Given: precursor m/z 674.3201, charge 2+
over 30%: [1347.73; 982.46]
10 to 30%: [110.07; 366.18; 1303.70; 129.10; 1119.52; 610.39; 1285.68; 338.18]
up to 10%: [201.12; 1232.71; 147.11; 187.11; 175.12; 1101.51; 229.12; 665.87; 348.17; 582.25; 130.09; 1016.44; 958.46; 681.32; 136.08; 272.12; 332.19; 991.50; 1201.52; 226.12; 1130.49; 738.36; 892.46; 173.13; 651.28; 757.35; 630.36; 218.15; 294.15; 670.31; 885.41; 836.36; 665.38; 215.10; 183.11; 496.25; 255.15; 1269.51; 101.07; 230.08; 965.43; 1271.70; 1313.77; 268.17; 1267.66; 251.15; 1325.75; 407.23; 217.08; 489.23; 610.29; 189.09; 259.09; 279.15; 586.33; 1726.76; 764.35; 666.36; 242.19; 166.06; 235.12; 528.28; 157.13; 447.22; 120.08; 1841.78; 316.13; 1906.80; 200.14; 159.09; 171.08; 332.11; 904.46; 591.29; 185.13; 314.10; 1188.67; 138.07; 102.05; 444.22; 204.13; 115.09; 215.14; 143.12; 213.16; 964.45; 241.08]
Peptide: DIHPQFYDNAK (prob. 99%)
PTMs: none
Monoisotopic mass: 1346.6255 Da
Precursor mass error: +0.1 ppm
Intensity explained: 43%
Bonds covered: 9 of 10
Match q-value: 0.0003
Measured neutral mass: 1346.626 Da
Peak labels:
ion	m/z
y8	982.46
imm H	110.07
b3	366.18
y1-H2O	129.10
y9	1119.52
a3	338.18
a2	201.12
y1	147.11
y9-H2O	1101.51
b2	229.12
b3-H2O	348.17
y1-NH3	130.09
b8	1016.44
imm Y	136.08
y3	332.19
b10	1201.52
b9	1130.49
b6	738.36
internal PQFYD	651.28
y6	757.35
y2	218.15
y7	885.41
imm Q	101.07
y8-NH3	965.43
y5	610.29
y4	447.22
imm F	120.08
y2-H2O	200.14
b5	591.29
y8-H2O	964.45

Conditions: Taxon: Nicotiana benthamiana. Sample details: material: leaf nuclear fractions and isolated Cajal bodies; extract: fluorescence-activated sorted nuclei and particles, crosslink reversed; method: label-free, Orbitrap Exploris 480, top20 HCD; pooled peak list. Protease: trypsin. The peak lists were processed by MaxQuant, which moves fragments of known charge to their 1+ m/z.